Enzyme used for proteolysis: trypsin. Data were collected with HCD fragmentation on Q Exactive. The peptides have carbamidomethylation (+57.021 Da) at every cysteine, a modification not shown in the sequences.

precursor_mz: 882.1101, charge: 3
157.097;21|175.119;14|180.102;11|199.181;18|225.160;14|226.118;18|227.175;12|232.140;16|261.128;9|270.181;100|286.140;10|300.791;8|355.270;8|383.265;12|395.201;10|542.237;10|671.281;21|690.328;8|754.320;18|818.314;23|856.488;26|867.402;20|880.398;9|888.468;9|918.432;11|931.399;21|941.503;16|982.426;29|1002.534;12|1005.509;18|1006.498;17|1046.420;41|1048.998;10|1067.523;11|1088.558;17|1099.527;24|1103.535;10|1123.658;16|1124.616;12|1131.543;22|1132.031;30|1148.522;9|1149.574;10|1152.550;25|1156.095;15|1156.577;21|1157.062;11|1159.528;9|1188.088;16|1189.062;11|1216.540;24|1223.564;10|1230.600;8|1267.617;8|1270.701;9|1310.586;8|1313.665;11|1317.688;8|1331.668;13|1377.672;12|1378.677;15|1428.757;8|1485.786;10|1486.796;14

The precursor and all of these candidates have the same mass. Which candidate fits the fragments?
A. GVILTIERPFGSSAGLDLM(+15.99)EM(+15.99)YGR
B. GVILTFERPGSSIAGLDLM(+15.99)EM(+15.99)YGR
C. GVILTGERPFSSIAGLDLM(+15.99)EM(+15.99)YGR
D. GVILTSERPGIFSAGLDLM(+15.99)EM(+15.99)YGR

D
Matches (b and y ions) = 18 for A, 17 for B, 17 for C and 20 for D.

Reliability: very high, 99%
Peak assignments: b(2) 157.10 | y(1) 175.12 | int IL-CO 199.18 | int IL 227.18 | y(2) 232.14 | int LM(+15.99) 261.13 | b(3) 270.18 | int GLD 286.14 | a(4) 355.27 | b(4) 383.27 | y(3) 395.20 | y(4) 542.24 | y(5) 671.28 | y(6)-CH4SO 754.32 | y(6) 818.31 | b(8) 856.49 | y(7)-CH4SO 867.40 | y(7) 931.40 | y(8)-CH4SO 982.43 | y(8) 1046.42 | y(20)-CH4SO²⁺ 1099.53 | b(11) 1123.66 | y(20)²⁺ 1131.54 | y(9) 1159.53 | y(21)²⁺ 1188.09 | y(10) 1216.54 | y(11)-CH4SO 1223.56 | b(12) 1270.70 | b(14) 1428.76 | b(15) 1485.79 | b(15) 13C 1486.80